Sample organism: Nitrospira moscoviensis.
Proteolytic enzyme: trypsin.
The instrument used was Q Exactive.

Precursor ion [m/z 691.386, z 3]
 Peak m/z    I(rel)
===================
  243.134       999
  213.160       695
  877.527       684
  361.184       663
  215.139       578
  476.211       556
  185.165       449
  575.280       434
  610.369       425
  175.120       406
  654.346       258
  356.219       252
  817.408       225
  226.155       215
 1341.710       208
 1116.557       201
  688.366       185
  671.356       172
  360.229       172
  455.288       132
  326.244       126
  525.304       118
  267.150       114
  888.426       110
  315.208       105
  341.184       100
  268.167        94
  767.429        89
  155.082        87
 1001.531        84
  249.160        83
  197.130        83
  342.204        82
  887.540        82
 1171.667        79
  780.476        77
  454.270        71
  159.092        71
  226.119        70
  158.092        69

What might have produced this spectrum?
1. IEIVLYPKDLAEIVN[+0.9840]ADR (prob. 99%)

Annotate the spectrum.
{"y1-NH3": 158.092, "y1": 175.120, "IV-CO internal": 185.165, "IV internal": 213.160, "a2": 215.139, "PK internal": 226.155, "b2": 243.134, "IVL internal": 326.244, "PKD internal": 341.184, "EIV internal": 342.204, "b3": 356.219, "y3": 361.184, "PKDL internal": 454.270, "b4": 455.288, "y4": 476.211, "PKDLA internal": 525.304, "y5": 575.280, "PKDLAE internal": 654.346, "y12^2+": 671.356, "y6": 688.366, "y7": 817.408, "y9": 1001.531, "y10": 1116.557, "y12": 1341.710}